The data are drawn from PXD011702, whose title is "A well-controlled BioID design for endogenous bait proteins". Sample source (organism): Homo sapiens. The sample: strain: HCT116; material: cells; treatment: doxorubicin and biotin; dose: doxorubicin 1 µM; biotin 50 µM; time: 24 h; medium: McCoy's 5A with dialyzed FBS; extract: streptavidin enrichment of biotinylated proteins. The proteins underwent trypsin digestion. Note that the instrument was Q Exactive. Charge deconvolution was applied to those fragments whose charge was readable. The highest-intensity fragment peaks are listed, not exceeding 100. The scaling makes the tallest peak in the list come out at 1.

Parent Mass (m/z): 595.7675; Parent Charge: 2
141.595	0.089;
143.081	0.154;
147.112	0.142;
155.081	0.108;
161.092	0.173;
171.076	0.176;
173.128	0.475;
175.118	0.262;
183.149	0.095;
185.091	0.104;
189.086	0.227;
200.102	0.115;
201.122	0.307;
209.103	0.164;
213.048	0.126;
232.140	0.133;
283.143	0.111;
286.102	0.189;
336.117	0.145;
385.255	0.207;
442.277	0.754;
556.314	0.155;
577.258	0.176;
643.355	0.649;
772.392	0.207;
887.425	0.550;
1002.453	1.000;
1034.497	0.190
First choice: STDDESNPLGR, probability 99%
Molecular formula: C46H75N15O22
Error: -0.6 ppm
Bonds covered: 8 of 10
From protein: E3 ubiquitin-protein ligase TRIP12 (TRIP12, Q14669)
Taxon: Homo sapiens
Neutral mass: 1189.520 Da
Peaks accounted for: 1002.453 y9 | 442.277 y4 | 643.355 y6 | 887.425 y8 | 175.118 y1 | 189.086 b2 | 772.392 y7 | 286.102 b3-H2O | 171.076 b2-H2O | 161.092 a2 | 556.314 y5 | 232.140 y2